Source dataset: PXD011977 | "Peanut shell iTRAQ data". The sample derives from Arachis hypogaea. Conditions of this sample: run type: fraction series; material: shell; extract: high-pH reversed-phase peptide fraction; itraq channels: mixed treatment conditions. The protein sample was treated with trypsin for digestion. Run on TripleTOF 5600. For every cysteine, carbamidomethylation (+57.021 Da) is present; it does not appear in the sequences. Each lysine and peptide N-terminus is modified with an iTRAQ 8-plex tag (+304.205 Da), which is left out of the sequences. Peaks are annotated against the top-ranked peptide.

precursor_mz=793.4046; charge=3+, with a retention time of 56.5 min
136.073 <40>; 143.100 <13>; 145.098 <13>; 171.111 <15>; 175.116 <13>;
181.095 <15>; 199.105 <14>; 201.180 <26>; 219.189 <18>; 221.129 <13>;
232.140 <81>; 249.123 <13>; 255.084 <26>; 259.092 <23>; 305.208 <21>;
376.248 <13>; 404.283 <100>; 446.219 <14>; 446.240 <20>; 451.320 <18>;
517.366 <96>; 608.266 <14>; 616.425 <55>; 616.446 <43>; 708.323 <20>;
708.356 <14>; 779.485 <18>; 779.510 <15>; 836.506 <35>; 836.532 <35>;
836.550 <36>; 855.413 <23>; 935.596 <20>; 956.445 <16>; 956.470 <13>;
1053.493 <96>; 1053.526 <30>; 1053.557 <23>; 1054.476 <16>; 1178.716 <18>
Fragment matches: 175.116 (y1 +R), 232.140 (y2 +G), 446.240 (y4 +VD), 708.323 (y6 +FD), 855.413 (y7 +F), 956.445 (y8 +T), 1053.493 (y9 +P), 404.283 (b1 +V), 517.366 (b2 +L), 616.425 (b3 +V), 779.485 (b4 +Y), 836.506 (b5 +G), 935.596 (b6 +V), 221.129 (internal TF-CO), 249.123 (internal TF), 608.266 (internal PTFFD), 136.073 (Y immonium)
Leading candidate: VLVYGVEGGFPTFFDVDGR (prob. 99%)
Modifications: only the fixed ones
Formula: C105[13C]7H164N25[15N]O31
Error: -14.3 ppm
Share of listed intensity explained: 59%
Cleavages seen: 13 of 18
Protein match: SUI1 domain-containing protein (Ahy_A08g040719, A0A445C052)
Protein positions: 57-75
Protein's organism: Arachis hypogaea
Order not shown by the fragments: E7-F10, F14-D15, V16-D17